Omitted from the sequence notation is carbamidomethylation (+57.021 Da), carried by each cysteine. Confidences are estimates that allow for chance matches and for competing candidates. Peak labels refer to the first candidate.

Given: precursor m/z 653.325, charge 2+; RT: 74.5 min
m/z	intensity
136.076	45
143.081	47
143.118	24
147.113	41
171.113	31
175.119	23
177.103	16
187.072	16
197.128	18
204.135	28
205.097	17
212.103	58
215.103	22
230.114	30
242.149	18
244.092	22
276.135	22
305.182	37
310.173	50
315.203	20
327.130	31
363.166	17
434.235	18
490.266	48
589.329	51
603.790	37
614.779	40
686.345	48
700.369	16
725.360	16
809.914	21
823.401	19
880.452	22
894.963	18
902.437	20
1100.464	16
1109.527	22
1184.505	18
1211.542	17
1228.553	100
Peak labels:
147.113	y1
204.135	y2
305.182	y3
490.266	y5
589.329	y6
880.452	y8
1109.527	y10
603.790	y11++
197.128	b2
700.369	y7-NH3
327.130	int(PND)
136.076	Imm-Y
Best hit: VPNDYQVGQTGK (prob. 99%)
PTMs: none
Explained intensity: 34%
Bonds covered: 8 of 11
Neutral mass: 1304.635 Da
Stretches of unproven order: N3-D4, Y5-Q6, G8-Q9

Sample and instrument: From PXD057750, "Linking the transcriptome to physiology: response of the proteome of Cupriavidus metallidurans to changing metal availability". Source species: Cupriavidus metallidurans CH34. Experimental condition: medium: Tris-buffered mineral salt medium with sodium gluconate. Proteolysis: trypsin. Instrument = Orbitrap Exploris 480; fragmentation = HCD.